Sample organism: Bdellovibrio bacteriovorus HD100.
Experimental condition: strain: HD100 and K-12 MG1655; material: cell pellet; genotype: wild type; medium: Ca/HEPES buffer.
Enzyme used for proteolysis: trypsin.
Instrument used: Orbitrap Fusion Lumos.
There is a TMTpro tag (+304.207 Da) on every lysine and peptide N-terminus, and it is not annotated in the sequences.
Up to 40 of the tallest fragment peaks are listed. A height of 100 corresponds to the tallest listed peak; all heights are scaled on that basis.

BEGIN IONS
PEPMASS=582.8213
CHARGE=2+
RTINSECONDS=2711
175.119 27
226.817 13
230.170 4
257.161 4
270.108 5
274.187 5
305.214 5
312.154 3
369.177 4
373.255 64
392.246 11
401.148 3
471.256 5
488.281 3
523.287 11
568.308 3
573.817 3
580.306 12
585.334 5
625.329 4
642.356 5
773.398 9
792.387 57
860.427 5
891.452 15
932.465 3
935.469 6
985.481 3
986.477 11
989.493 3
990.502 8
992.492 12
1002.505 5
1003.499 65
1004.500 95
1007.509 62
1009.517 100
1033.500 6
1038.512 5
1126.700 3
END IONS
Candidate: SMGPDVVR
Confidence in the match: 99%
Other contenders: nothing close
Calculated mass: 1163.6293 Da
Bonds covered: 7 of 7
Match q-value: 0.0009
Organism: Bdellovibrio bacteriovorus
Neutral mass: 1163.628 Da
Annotated peaks: 175.119 = y1, 274.187 = y2, 373.255 = y3, 488.281 = y4, 585.334 = y5, 642.356 = y6, 773.398 = y7, 392.246 = b1, 523.287 = b2, 580.306 = b3, 792.387 = b5, 891.452 = b6, 257.161 = y2-NH3, 471.256 = y4-NH3, 568.308 = y5-NH3, 625.329 = y6-NH3, 573.817 = precursor-H2O(2+), 270.108 = internal GPD, 312.154 = internal PDV, 369.177 = internal GPDV, 401.148 = internal MGPD, 305.214 = whole tag